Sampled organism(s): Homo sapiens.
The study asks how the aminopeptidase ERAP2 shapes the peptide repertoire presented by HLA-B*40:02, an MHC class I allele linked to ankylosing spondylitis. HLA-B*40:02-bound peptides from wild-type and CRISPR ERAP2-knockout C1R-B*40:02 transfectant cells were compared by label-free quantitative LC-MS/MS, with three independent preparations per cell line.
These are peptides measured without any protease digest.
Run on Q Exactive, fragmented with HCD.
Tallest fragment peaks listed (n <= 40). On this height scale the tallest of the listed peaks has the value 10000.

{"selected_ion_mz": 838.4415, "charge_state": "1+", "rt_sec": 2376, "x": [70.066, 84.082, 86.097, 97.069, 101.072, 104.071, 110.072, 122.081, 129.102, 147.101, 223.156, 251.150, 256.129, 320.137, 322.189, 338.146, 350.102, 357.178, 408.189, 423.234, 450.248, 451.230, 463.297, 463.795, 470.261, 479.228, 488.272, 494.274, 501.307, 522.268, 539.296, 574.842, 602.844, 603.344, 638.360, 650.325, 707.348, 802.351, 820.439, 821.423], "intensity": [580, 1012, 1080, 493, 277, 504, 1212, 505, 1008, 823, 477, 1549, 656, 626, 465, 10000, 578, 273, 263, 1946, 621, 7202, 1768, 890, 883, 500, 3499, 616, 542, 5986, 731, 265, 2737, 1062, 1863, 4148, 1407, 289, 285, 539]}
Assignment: AEHIAQGL - 0.99
Modifications: none | Error: -0.3 ppm | Protein match: Tyrosine-protein kinase BTK (BTK, Q06187) | Species: Homo sapiens | Neutral mass: 837.434 Da | Order not shown by the fragments: A1-E2
Peak identities: 338.146 = b3, 451.230 = b4, 522.268 = b5, 650.325 = b6, 423.234 = a4, 638.360 = y6, 251.150 = int. HI, 707.348 = b7, 110.072 = imm(H), 86.097 = imm(L/I), 450.248 = int. HIAQ, 494.274 = a5, 501.307 = y5, 821.423 = p-NH3, 223.156 = int. HI-CO, 322.189 = int. HIA, 820.439 = p-H2O, 101.072 = imm(Q)